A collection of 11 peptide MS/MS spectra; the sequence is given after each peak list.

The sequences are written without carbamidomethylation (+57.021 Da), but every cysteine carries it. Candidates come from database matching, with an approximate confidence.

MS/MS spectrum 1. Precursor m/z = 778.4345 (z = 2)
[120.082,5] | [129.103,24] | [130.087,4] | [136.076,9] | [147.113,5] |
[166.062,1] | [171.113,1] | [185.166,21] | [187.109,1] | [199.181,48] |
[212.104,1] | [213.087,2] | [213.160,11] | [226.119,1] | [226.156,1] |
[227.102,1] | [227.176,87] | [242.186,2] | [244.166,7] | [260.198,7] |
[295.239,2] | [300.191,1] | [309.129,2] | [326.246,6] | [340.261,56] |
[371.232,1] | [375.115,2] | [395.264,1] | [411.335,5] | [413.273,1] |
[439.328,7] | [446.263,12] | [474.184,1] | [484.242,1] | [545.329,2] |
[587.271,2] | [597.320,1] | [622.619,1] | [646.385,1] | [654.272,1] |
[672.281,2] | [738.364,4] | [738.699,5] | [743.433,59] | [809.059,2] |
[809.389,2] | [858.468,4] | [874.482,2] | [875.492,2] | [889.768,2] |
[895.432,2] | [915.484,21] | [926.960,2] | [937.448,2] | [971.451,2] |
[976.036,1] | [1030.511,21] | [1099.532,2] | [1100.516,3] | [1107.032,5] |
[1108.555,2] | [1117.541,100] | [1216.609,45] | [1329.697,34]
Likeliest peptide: IILVSDGDPTVGELK
P(correct): 99%
Protein's organism: Homo sapiens | Observed mass: 1554.854 Da
Peak labels:
y(1)-H2O	129.103
y(1)-NH3	130.087
y(1)	147.113
LV-CO internal	185.166
VS internal	187.109
a(2)	199.181
DP internal	213.087
LV internal	213.160
b(2)	227.176
y(2)-H2O	242.186
y(2)	260.198
LVS internal	300.191
ILV internal	326.246
b(3)	340.261
y(3)-H2O	371.232
SDGD internal	375.115
a(4)	411.335
b(4)	439.328
y(4)	446.263
PTVGE internal	484.242
y(5)	545.329
y(6)	646.385
y(7)	743.433
y(8)	858.468
y(9)	915.484
y(10)	1030.511
y(11)-H2O	1099.532
y(11)-NH3	1100.516
y(11)	1117.541
y(12)	1216.609
y(13)	1329.697

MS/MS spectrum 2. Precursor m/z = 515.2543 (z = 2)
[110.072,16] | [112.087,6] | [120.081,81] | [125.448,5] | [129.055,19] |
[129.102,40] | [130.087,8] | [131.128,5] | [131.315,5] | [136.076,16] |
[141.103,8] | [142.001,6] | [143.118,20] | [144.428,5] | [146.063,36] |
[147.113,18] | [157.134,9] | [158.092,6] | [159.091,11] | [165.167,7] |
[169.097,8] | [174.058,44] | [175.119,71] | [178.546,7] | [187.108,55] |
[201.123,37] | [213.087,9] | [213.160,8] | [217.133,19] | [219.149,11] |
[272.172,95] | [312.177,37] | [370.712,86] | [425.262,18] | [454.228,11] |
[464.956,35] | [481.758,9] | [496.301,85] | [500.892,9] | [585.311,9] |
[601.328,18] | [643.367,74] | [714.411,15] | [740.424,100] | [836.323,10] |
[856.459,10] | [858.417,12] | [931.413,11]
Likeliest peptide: [Carbamyl]-MDPFAIHR
P(correct): 90%
Protein's organism: Homo sapiens | Observed mass: 1028.494 Da
Peak labels:
immonium H	110.072
immonium R-NH3	112.087
immonium F	120.081
y(1)-NH3	158.092
y(1)	175.119
DP internal	213.087
y(2)	312.177
y(6)^2+	370.712
y(3)	425.262
y(4)	496.301
y(5)	643.367
y(6)	740.424

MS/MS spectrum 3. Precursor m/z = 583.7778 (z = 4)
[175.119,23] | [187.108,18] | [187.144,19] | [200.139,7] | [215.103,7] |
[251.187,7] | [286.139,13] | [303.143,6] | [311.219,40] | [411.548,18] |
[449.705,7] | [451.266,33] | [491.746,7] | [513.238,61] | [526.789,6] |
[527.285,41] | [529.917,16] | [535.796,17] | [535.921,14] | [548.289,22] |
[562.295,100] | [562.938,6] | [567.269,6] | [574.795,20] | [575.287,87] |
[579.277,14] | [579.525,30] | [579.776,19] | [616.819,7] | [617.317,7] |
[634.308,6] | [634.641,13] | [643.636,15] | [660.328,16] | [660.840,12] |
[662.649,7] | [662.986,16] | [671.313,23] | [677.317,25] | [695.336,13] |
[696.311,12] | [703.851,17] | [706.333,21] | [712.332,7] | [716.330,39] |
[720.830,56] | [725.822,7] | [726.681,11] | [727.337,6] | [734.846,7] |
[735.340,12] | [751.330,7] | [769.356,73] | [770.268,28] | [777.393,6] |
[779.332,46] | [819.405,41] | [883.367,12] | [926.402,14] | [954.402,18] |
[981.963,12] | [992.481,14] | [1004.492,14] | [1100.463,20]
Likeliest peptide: SQDRYEFSSHIVRGEHTFH
P(correct): 99%
Protein's organism: Homo sapiens | Observed mass: 2331.082 Da
Peak labels:
y(2)	303.143
y(10)^3+	411.548
y(8)^2+	491.746
y(9)^2+	548.289
parent-H2O^4+	579.277
parent-NH3^4+	579.525
parent-NH3^4+ isotope	579.776
y(10)^2+	616.819
y(10)^2+ isotope	617.317
b(16)^3+	643.636
y(11)^2+	660.328
b(17)^3+	677.317
y(12)-NH3^2+	695.336
y(12)^2+	703.851
y(17)^3+	706.333
b(12)-H2O^2+	716.330
y(13)^2+	777.393
b(6)	779.332
b(7)	926.402
y(16)-H2O^2+	992.481
b(9)	1100.463

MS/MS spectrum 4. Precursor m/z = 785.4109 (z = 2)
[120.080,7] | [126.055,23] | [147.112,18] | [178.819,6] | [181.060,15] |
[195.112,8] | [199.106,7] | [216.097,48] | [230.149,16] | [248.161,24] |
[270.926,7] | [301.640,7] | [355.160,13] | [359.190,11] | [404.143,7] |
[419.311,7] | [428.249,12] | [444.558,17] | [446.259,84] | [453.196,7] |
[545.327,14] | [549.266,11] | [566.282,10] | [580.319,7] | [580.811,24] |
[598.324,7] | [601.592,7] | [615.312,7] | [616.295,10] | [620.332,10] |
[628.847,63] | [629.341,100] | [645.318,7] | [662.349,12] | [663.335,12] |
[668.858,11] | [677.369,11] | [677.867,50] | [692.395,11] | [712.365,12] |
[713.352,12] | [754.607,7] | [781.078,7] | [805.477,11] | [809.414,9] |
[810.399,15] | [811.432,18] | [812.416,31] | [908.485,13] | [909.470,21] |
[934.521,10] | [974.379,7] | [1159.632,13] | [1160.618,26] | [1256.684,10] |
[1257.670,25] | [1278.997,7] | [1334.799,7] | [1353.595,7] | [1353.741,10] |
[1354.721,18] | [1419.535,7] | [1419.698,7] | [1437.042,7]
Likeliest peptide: SQPPPQ[Deamidated]EIFVPTTK
P(correct): 99%
Protein's organism: Homo sapiens | Observed mass: 1568.807 Da
Peak labels:
immonium F	120.080
y(1)	147.112
PP internal	195.112
PT internal	199.106
b(2)	216.097
y(2)-H2O	230.149
y(2)	248.161
y(4)-H2O	428.249
y(4)	446.259
PPQ[Deamidated]E internal	453.196
y(5)	545.327
PPQ[Deamidated]EI internal	566.282
y(10)^2+	580.811
PQ[Deamidated]EIF internal	616.295
y(11)-H2O^2+	620.332
y(11)^2+	629.341
PPPQ[Deamidated]EI internal	663.335
y(12)-H2O^2+	668.858
y(12)^2+	677.867
y(6)	692.395
PPQ[Deamidated]EIF internal	713.352
y(7)	805.477
y(8)	934.521
y(10)	1160.618
y(11)	1257.670
y(12)	1354.721

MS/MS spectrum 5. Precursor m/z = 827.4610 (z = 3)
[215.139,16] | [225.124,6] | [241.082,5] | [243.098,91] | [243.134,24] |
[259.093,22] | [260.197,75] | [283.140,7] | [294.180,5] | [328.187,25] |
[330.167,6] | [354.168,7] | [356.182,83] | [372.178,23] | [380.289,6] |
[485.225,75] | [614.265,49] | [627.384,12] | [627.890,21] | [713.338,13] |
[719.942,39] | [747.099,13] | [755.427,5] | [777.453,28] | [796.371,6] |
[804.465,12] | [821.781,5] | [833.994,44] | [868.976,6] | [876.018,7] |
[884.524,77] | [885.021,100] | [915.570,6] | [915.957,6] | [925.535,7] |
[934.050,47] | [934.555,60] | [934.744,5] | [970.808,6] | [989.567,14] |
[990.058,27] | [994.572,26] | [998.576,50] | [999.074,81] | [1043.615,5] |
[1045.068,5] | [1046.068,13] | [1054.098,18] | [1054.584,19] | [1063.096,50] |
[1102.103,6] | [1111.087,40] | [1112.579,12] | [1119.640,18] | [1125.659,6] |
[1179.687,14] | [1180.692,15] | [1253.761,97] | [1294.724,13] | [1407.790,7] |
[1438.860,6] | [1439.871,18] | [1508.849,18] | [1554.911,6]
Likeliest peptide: [Acetyl]-AELEEVTLDGKPLQALRVTDLK
P(correct): 99%
Protein's organism: Homo sapiens | Observed mass: 2479.361 Da
Peak labels:
TL internal	215.139
EL-H2O internal	225.124
EE-H2O internal	241.082
b(2)	243.098
EL internal	243.134
EE internal	259.093
y(2)	260.197
a(3)	328.187
EVT internal	330.167
ELE-H2O internal	354.168
b(3)	356.182
ELE internal	372.178
b(4)	485.225
b(5)	614.265
y(11)^2+	627.384
b(6)	713.338
y(13)^2+	719.942
y(14)^2+	777.453
b(7)-H2O	796.371
parent-NH3^3+	821.781
y(15)^2+	833.994
y(16)-NH3^2+	876.018
y(16)^2+	884.524
y(16)^2+ isotope	885.021
y(8)	915.570
y(17)-NH3^2+	925.535
y(17)^2+	934.050
y(17)^2+ isotope	934.555
y(18)-H2O^2+	989.567
y(18)-NH3^2+	990.058
y(18)^2+	998.576
y(18)^2+ isotope	999.074
y(9)	1043.615
b(19)-NH3^2+	1045.068
y(19)-H2O^2+	1054.098
y(19)-NH3^2+	1054.584
y(19)^2+	1063.096
b(20)^2+	1111.087
y(20)^2+	1119.640
y(11)	1253.761
y(13)	1438.860

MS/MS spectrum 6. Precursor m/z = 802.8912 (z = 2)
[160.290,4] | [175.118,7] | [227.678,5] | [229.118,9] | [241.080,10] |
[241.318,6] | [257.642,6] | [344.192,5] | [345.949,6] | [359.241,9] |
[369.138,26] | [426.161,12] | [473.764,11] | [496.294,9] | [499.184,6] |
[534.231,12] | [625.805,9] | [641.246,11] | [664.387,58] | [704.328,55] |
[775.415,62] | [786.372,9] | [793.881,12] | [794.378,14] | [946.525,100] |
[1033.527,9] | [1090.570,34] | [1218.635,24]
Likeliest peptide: EEQGAGSPGQPAHLAR
P(correct): 90%
Protein's organism: Homo sapiens | Observed mass: 1603.768 Da
Peak labels:
y(1)	175.118
b(2)-H2O	241.080
y(3)	359.241
b(3)-H2O	369.138
b(4)-H2O	426.161
y(9)^2+	473.764
y(4)	496.294
b(7)-H2O	641.246
y(6)	664.387
y(7)-NH3	775.415
parent-H2O^2+	793.881
parent-NH3^2+	794.378
y(9)	946.525
y(11)	1090.570
y(13)	1218.635

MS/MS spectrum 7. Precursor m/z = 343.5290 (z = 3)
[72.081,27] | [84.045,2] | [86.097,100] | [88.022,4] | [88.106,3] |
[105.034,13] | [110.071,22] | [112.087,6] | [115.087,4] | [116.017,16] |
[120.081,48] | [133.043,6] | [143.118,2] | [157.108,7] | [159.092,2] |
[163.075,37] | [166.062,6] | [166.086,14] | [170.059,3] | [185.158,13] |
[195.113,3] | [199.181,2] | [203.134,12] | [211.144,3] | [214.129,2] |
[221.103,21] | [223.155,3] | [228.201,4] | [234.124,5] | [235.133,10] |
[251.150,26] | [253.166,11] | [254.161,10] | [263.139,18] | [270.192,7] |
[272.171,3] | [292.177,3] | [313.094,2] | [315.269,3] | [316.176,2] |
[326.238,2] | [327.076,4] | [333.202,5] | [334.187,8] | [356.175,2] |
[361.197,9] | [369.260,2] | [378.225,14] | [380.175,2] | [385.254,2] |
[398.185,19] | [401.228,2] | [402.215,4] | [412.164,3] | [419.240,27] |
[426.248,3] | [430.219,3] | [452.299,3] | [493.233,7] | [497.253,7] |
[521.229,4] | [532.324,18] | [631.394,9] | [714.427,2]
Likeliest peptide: LHM[Oxidation]VLRPF
P(correct): 99%
Protein's organism: Homo sapiens | Observed mass: 1027.565 Da
Peak labels:
immonium V	72.081
immonium L/I	86.097
immonium H	110.071
immonium R-NH3	112.087
immonium F	120.081
y(1)	166.086
a(2)	223.155
b(2)	251.150
RP internal	254.161
y(2)	263.139
LR internal	270.192
b(3)-CH4SO	334.187
VLR internal	369.260
b(3)-H2O	380.175
b(3)	398.185
y(3)-H2O	401.228
y(3)-NH3	402.215
y(3)	419.240
b(4)	497.253
y(4)	532.324
y(5)	631.394
y(6)-CH4SO	714.427

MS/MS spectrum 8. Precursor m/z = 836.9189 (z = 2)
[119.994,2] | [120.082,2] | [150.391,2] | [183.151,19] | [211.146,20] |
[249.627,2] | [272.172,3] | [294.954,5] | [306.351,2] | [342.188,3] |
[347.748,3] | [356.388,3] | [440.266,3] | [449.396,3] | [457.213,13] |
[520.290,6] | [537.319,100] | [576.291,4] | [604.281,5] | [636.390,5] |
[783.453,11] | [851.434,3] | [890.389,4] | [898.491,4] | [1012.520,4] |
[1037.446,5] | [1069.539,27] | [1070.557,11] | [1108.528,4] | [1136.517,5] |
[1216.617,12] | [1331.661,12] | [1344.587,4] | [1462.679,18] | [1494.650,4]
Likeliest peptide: PLMDFGNDFVPPAPR
P(correct): 99%
Protein's organism: Homo sapiens | Observed mass: 1671.823 Da
Peak labels:
immonium F	120.082
a(2)	183.151
b(2)	211.146
y(2)	272.172
b(3)	342.188
y(4)	440.266
b(4)	457.213
y(5)-NH3	520.290
y(5)	537.319
a(5)	576.291
b(5)	604.281
y(6)	636.390
y(7)	783.453
b(8)	890.389
y(8)	898.491
y(9)	1012.520
b(9)	1037.446
y(10)	1069.539
a(10)	1108.528
b(10)	1136.517
y(11)	1216.617
y(12)	1331.661
y(13)	1462.679

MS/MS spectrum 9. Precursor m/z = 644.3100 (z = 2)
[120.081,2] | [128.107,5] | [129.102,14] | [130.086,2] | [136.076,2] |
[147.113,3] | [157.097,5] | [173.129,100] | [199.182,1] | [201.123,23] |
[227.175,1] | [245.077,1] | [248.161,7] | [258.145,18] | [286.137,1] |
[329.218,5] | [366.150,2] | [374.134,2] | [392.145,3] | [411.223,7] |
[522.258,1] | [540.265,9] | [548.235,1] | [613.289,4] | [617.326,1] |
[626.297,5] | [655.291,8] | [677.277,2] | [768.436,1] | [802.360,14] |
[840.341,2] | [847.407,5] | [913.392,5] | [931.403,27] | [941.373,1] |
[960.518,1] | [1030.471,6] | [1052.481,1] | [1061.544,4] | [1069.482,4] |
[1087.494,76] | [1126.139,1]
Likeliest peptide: TVGVEFDEYTK
P(correct): 99%
Protein's organism: Homo sapiens | Observed mass: 1286.605 Da
Peak labels:
immonium F	120.081
y(1)-H2O	129.102
y(1)-NH3	130.086
immonium Y	136.076
y(1)	147.113
VG internal	157.097
a(2)	173.129
b(2)	201.123
DE internal	245.077
y(2)	248.161
b(3)	258.145
GVE internal	286.137
EFD-H2O internal	374.134
EFD internal	392.145
y(3)	411.223
y(4)-H2O	522.258
y(4)	540.265
y(5)	655.291
y(6)	802.360
y(7)-H2O	913.392
y(7)	931.403
y(8)	1030.471
y(9)-H2O	1069.482
y(9)	1087.494

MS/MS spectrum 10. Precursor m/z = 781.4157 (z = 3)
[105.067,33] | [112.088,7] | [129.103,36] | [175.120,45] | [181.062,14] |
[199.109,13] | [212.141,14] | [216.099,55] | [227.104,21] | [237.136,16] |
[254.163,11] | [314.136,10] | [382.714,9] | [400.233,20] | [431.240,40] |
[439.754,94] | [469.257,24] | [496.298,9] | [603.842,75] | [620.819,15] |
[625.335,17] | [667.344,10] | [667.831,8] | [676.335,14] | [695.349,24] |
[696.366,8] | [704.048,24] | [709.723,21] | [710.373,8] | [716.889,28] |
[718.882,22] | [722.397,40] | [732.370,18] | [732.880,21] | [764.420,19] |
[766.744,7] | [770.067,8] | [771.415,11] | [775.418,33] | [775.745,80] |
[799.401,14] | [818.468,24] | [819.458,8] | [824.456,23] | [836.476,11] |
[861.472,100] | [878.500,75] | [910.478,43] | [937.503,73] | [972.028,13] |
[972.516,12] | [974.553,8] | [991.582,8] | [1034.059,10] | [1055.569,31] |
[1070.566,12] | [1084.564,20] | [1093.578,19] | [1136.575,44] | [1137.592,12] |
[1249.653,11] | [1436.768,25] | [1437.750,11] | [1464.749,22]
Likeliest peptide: SQPRPESKPESQIPPQRPQR
P(correct): 90%
Protein's organism: Homo sapiens | Observed mass: 2341.225 Da
Peak labels:
immonium R-NH3	112.088
y(1)	175.120
PE-CO internal	199.109
b(2)	216.099
PE internal	227.104
PR internal	254.163
PES internal	314.136
y(6)-NH3^2+	382.714
y(3)	400.233
y(7)-NH3^2+	431.240
y(7)^2+	439.754
b(4)	469.257
y(8)^2+	496.298
y(10)^2+	603.842
b(12)-NH3^2+	667.831
b(12)^2+	676.335
b(6)	695.349
y(18)^3+	709.723
y(12)^2+	716.889
b(13)^2+	732.880
y(6)-NH3	764.420
parent-H2O^3+	775.418
parent-NH3^3+	775.745
y(14)^2+	824.456
y(7)-NH3	861.472
y(7)	878.500
b(8)	910.478
y(16)^2+	937.503
y(8)-NH3	974.553
y(8)	991.582
y(18)-NH3^2+	1055.569
b(19)^2+	1084.564
b(10)	1136.575
b(13)	1464.749

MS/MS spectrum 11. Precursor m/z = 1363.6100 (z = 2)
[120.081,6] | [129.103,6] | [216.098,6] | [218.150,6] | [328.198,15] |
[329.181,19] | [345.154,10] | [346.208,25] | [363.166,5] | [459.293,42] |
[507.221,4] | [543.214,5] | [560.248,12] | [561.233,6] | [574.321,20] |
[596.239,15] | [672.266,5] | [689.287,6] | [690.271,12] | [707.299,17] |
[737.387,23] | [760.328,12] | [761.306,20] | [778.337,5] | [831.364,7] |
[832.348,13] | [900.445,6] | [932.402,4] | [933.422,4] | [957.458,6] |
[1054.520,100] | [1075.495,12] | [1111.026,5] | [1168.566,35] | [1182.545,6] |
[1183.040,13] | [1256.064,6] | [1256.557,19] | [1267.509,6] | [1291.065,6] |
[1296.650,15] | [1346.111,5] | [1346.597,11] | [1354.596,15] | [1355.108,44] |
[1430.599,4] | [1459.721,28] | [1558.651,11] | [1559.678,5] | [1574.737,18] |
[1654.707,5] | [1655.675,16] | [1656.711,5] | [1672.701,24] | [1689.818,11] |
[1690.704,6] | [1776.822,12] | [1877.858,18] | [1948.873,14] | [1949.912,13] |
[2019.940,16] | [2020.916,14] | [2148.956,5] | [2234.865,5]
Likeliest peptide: NTFGSAEAATSDDYKNPGYYDIQAK
P(correct): 99%
Observed mass: 2725.205 Da
Peak labels:
immonium F	120.081
y(1)-H2O	129.103
b(2)	216.098
y(2)	218.150
y(3)-H2O	328.198
y(3)-NH3	329.181
b(3)-H2O	345.154
y(3)	346.208
b(3)	363.166
y(4)	459.293
b(5)	507.221
b(6)-H2O	560.248
b(6)-NH3	561.233
y(5)	574.321
PGYYD internal	596.239
b(7)-H2O	689.287
b(7)-NH3	690.271
b(7)	707.299
y(6)	737.387
b(8)-H2O	760.328
b(8)-NH3	761.306
b(8)	778.337
b(9)-H2O	831.364
b(9)-NH3	832.348
y(7)	900.445
b(10)-H2O	932.402
y(8)	957.458
y(9)	1054.520
y(10)	1168.566
y(22)^2+	1182.545
y(22)^2+ isotope	1183.040
y(23)^2+	1256.064
b(13)	1267.509
y(11)	1296.650
parent-H2O^2+	1354.596
parent-NH3^2+	1355.108
y(12)	1459.721
b(15)	1558.651
y(13)	1574.737
b(16)-H2O	1654.707
b(16)-NH3	1655.675
b(16)	1672.701
y(15)	1776.822
y(16)	1877.858
y(17)	1948.873
y(18)	2019.940
y(19)	2148.956

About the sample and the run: Organism: Homo sapiens. Tandem mass spectra were obtained by HCD.